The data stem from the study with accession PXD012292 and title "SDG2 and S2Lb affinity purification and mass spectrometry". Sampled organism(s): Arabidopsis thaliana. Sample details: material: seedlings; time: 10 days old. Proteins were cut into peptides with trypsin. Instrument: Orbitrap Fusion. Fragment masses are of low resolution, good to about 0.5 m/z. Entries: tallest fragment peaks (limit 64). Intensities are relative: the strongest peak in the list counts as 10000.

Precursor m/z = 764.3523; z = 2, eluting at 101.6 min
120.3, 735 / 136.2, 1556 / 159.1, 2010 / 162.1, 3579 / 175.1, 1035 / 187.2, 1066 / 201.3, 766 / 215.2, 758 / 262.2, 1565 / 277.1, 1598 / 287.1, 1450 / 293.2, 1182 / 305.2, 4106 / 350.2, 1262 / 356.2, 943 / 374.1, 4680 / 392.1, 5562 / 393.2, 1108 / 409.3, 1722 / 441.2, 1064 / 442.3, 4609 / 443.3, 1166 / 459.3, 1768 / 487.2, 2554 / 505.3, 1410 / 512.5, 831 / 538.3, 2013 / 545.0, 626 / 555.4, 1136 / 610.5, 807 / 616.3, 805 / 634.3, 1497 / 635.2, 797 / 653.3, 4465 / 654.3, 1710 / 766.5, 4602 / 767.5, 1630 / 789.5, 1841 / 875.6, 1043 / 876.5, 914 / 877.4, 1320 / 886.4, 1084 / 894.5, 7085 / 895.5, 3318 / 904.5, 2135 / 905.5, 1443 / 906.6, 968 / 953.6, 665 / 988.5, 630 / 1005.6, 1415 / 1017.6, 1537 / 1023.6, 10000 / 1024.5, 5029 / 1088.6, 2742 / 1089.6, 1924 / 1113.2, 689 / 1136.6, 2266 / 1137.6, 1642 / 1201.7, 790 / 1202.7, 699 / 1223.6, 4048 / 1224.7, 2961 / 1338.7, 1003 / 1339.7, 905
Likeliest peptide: [Acetyl]-FDSLEQLDEFSR
Match confidence: 85%
Modifications: acetylation on the N-terminus | Formula: C67H98N16O25 | Bond coverage: 11 of 11 | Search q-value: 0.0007 | Observed mass: 1526.690 Da
Identified fragments: {"1023.6": "y8", "894.5": "y7", "392.1": "b3", "1024.5": "y8 isotope", "374.1": "b3-H2O", "766.5": "y6", "653.3": "y5", "305.2": "b2", "1223.6": "y10", "162.1": "a1", "895.5": "y7 isotope", "1224.7": "y10 isotope", "487.2": "b4-H2O", "1136.6": "y9", "538.3": "y4", "409.3": "y3", "654.3": "y5 isotope", "1137.6": "y9 isotope", "767.5": "y6 isotope", "277.1": "a2", "262.2": "y2", "634.3": "b5", "287.1": "b2-H2O", "1005.6": "y8-H2O", "505.3": "b4", "877.4": "y7-NH3", "393.2": "b3 isotope", "175.1": "y1", "1338.7": "y11", "1339.7": "y11 isotope", "512.5": "y8++", "616.3": "b5-H2O"}